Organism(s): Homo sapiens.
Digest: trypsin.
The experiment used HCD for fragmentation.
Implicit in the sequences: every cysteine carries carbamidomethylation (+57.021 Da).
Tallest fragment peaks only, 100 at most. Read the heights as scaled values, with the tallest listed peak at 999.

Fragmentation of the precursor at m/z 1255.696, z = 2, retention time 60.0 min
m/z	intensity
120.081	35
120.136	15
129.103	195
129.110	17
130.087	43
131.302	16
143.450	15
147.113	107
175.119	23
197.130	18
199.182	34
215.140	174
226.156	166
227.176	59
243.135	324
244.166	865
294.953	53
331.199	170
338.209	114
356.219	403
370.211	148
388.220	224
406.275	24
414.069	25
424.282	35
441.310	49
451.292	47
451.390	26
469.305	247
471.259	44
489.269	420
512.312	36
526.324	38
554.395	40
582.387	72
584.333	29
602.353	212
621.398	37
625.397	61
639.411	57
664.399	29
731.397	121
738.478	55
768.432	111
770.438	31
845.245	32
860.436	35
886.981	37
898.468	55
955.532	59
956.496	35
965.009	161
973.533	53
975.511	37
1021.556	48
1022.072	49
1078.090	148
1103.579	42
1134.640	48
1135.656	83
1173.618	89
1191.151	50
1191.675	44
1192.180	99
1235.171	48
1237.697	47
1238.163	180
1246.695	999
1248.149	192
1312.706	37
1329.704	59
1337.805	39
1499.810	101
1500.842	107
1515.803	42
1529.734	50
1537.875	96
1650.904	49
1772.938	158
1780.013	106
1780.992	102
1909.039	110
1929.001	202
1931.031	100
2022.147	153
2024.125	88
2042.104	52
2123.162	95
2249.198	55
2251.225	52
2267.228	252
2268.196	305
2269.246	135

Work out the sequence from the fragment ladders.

Precursor neutral mass is 2509.377 Da (m/z 1255.696, charge state 2+).

y series, C-terminal residue first, counted from water plus a proton (19.018):
y1 147.113: +128.095 = K
y2 244.166: +97.053 = P
y3 331.199: +87.033 = S
y4 388.220: +57.021 = G
y5 489.269: +101.049 = T
y6 602.353: +113.084 = L/I
y7 731.397: +129.044 = E
y8 860.436: +129.039 = E
y9 973.533: +113.097 = L/I
y11 1173.618: +200.085 = a gap (could be A + E, in either order)
y12 1329.704: +156.086 = R
y14 1499.810: +170.106 = a gap (could be A + V, or G + L/I, in either order)
y? 1929.001: +429.191 = an unassigned stretch
y? 2042.104: +113.103 = L/I
Going from the last y ion to the whole peptide (MH+): 468.28 = an unassigned stretch

b ladder (N-terminus first), start = proton (1.007):
b2 243.135: +242.128 = a gap (could be E + L/I, or K + N, in either order)
b3 356.219: +113.084 = L/I
b4 469.305: +113.086 = L/I
b5 582.387: +113.082 = L/I
b6 639.411: +57.024 = G
b7 738.478: +99.067 = V
b? 1537.875: +799.397 = an unassigned stretch
b? 1780.013: +242.138 = a gap (could be E + L/I, or K + N, in either order)
b? 1909.039: +129.026 = E
b? 2123.162: +214.123 = a gap (could be L/I + T, in either order)
b? 2267.228: +144.066 = a gap (could be G + S, in either order)
Final b -> MH+ less water: 225.15 = a gap (could be K + P, in either order)

The complement of y 1499.810 lies 273.10 from b 738.478: a gap (could be C(+57.02) + L/I, or S + W, in either order)

From these steps alone: [242.128]LLLGV[273.10][170.106]R[200.085]LEELTGSPK. L = Leu or Ile.

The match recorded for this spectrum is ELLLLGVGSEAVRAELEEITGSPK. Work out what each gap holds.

242.128 = EL (calculated 242.127)
273.10 = GSE (calculated 273.096)
170.106 = AV (calculated 170.106)
200.085 = AE (calculated 200.080)
Total: 2509.364 Da calculated, 2509.377 Da from the precursor.

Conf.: 0.99
Peak identities:
y1-H2O 129.10
y1-NH3 130.09
y1 147.11
LL-CO internal 199.18
a2 215.14
y2-H2O 226.16
LL internal 227.18
b2 243.14
y2 244.17
y3 331.20
b3-H2O 338.21
b3 356.22
y4-H2O 370.21
y4 388.22
a4 441.31
b4-H2O 451.29
b4 469.31
y5-H2O 471.26
y5 489.27
a5 554.40
b5 582.39
y6-H2O 584.33
y6 602.35
b6-H2O 621.40
b6 639.41
y7 731.40
b7 738.48
y8 860.44
y9-NH3 956.50
y19++ 965.01
y9 973.53
y20++ 1021.56
y21++ 1078.09
y22++ 1134.64
y11 1173.62
precursor-H2O++ 1246.70
y12 1329.70
b13 1337.81
y14 1499.81
b15 1537.88
b17 1780.01
b18 1909.04
y19 1929.00
b19 2022.15
y20 2042.10
b20 2123.16
b22-H2O 2249.20
y22-NH3 2251.23
b22 2267.23